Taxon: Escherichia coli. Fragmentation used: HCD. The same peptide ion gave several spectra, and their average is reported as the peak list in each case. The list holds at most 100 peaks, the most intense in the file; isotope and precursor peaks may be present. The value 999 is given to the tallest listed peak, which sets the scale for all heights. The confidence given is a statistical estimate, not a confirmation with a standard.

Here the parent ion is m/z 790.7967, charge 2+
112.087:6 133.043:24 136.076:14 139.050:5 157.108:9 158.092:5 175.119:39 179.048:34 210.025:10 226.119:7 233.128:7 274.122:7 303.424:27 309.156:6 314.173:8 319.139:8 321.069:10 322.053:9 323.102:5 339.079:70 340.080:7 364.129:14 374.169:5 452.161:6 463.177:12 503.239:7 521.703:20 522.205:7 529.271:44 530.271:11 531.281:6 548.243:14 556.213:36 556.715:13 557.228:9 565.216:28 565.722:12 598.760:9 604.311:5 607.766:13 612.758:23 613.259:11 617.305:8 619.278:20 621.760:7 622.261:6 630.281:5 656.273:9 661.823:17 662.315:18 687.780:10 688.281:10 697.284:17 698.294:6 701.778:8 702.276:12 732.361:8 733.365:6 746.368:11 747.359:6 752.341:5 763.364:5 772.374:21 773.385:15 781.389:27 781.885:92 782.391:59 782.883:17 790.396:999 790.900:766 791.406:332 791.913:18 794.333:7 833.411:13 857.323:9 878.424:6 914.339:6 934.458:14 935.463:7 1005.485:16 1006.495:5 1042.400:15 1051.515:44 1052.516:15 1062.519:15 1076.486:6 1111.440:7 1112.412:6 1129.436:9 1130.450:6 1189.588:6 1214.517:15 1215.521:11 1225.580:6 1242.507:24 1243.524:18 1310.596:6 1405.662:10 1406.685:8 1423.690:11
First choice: C[+39.9949]YRPHC[+57.0215]GQSLC[+57.0215]C[+57.0215]
Conf.: almost certain
Modified residues: cyclised carbamidomethylation on C1, carbamidomethylation on C6, carbamidomethylation on C11 and carbamidomethylation on C12
Theoretical neutral mass: 1579.5789 Da
Interpreted peaks:
immonium R-NH3: 112.087
immonium C(cam): 133.043
immonium Y: 136.076
y1: 179.048
y2-H2O: 321.069
y2: 339.079
y2 isotope: 340.080
y3: 452.161
b3: 463.177
b8²⁺: 521.703
b8²⁺ isotope: 522.205
b9-H2O²⁺: 556.213
b9-H2O²⁺ isotope: 556.715
b9²⁺: 565.216
b9²⁺ isotope: 565.722
b10-H2O²⁺: 612.758
b10-H2O²⁺ isotope: 613.259
b10²⁺: 621.760
b10²⁺ isotope: 622.261
b5: 697.284
b5 isotope: 698.294
b11²⁺: 701.778
b11²⁺ isotope: 702.276
b6: 857.323
b7: 914.339
b8: 1042.400
b9-NH3: 1112.412
b9: 1129.436
b9 isotope: 1130.450
a10: 1214.517
a10 isotope: 1215.521
b10: 1242.507
b10 isotope: 1243.524